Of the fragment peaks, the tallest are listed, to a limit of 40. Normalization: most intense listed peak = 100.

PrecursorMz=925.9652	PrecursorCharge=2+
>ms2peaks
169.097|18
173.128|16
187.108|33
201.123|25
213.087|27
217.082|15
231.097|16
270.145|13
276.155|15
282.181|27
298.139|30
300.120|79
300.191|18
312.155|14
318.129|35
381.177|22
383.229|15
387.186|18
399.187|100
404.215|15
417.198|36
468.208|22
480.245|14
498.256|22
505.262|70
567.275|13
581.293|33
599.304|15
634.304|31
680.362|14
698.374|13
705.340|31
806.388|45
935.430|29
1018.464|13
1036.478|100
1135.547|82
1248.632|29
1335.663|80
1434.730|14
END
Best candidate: VSETVSLVTETAETQEK
Confidence in the match: high
Modifications: none
Chemical formula: C77H131N19O33
Monoisotopic mass: 1849.9157 Da
Precursor mass error: +0.1 ppm
Share of listed intensity explained: 86%
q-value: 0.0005
Source protein: Muscle-specific protein 300 kDa isoform X1 (LOC118265080, A0A9R0F4L3)
Location: 8601-8617
Protein's organism: Spodoptera frugiperda
Precursor neutral mass: 1849.916 Da
Stretches of unproven order: V1-S2, E3-T4, E16-K17
Fragment assignments: y9 1036.478 | b4-H2O 399.187 | y10 1135.547 | y12 1335.663 | int. SET-H2O 300.120 | y4 505.262 | y7 806.388 | b4 417.198 | int. SET 318.129 | b2 187.108 | y6 705.340 | y5 634.304 | b3-H2O 298.139 | y11 1248.632 | y8 935.430 | int. VSL-H2O 282.181 | int. ET-H2O 213.087 | int. TV 201.123 | b5-H2O 498.256 | y3-NH3 387.186 | b2-H2O 169.097 | int. VSL 300.191 | int. TV-CO 173.128 | int. ET 231.097 | int. SE 217.082 | y2 276.155 | y3 404.215 | y13 1434.730 | y9-H2O 1018.464 | b7-H2O 698.374

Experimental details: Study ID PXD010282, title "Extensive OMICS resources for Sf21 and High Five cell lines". Organisms in this study: Spodoptera frugiperda and Trichoplusia ni. Sample conditions: strain: Sf21; material: cells; extract: tryptic peptides, high pH reversed-phase prefractionated; method: MaxQuant Andromeda peak list, HCD FTMS. The protease here was trypsin. Multiply charged fragments may be listed at their singly charged m/z, since the data were charge-deconvoluted.